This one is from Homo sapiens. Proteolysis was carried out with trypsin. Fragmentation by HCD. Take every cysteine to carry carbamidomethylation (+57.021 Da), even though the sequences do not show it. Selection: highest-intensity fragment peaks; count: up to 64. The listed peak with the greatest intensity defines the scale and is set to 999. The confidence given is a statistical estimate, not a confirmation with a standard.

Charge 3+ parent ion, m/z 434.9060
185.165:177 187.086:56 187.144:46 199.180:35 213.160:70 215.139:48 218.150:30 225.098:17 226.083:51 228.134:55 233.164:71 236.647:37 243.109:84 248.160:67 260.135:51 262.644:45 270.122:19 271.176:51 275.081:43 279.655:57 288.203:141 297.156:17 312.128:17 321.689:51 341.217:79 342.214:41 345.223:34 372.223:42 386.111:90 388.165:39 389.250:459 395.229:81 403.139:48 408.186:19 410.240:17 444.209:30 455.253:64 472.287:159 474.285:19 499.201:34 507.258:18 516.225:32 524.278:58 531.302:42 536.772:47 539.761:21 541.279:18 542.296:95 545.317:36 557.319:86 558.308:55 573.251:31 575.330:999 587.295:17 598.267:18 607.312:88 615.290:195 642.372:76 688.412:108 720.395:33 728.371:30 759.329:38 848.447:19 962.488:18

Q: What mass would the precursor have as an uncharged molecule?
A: The expression (m/z − 1.00728) × 3 evaluates to 1301.696 Da.

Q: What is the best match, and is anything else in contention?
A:
1. LVQNCLWTLR [near certain]

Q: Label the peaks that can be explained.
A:
185.17: a2+
187.14: internal-TL-CO
213.16: b2+
215.14: internal-TL
228.13: internal-VQ
243.11: internal-QN
271.18: y2-NH3+
275.08: internal-NC
279.66: y4-NH3++
288.20: y2+
341.22: b3+
372.22: y3-NH3+
388.17: internal-NCL
389.25: y3+
403.14: internal-QNC
516.23: internal-QNCL
536.77: y8-H2O++
557.32: y4-H2O+
558.31: y4-NH3+
575.33: y4+
587.30: a5+
598.27: b5-NH3+
615.29: b5+
688.41: y5+
728.37: b6+
848.45: y6+
962.49: y7+